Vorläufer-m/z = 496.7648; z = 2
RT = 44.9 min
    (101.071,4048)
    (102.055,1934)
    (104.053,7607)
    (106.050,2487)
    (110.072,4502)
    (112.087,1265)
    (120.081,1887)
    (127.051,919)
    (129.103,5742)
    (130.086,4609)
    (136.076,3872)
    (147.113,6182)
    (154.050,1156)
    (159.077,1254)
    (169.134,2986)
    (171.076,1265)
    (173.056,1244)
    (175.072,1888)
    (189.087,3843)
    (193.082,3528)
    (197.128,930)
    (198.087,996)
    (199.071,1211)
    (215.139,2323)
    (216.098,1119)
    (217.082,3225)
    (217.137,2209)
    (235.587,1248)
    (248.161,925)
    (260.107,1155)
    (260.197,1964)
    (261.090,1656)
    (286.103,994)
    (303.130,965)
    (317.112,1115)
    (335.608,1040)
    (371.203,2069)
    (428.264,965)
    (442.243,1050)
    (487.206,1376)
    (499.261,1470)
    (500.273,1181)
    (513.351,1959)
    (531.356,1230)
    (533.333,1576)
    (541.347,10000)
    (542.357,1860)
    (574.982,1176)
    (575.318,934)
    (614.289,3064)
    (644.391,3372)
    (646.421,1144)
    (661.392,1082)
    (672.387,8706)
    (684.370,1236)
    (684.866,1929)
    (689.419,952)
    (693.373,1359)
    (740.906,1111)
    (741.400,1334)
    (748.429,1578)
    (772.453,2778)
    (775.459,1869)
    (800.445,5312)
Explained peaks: b5 (541.35), b6 (672.39), Imm-M (104.05), b7 (800.45), Imm-Q (101.07), y2 (193.08), a6 (644.39), a7 (772.45), y1 (106.05), a5 (513.35), y2-H2O (175.07), Imm-R-NH3 (112.09), y3-H2O (303.13), b4 (428.26)
Proposed peptide: RLTGLMQSS
Match confidence: almost certain, 99%
Modifications: none
Chemical formula: C40H73N13O14S
Calculated mass: 991.5121 Da
Mass error: +3.0 ppm
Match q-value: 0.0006
Species: Mus musculus
Observed mass: 991.515 Da

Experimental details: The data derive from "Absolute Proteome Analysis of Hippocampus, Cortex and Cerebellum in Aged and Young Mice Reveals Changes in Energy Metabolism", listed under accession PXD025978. Material from Mus musculus was analysed. Conditions of this sample: strain: C57BL/10J; extract: SDS lysate, MED FASP LysC and trypsin digest. Enzyme: trypsin. The measurements used Q Exactive HF as the mass spectrometer and HCD for fragmentation.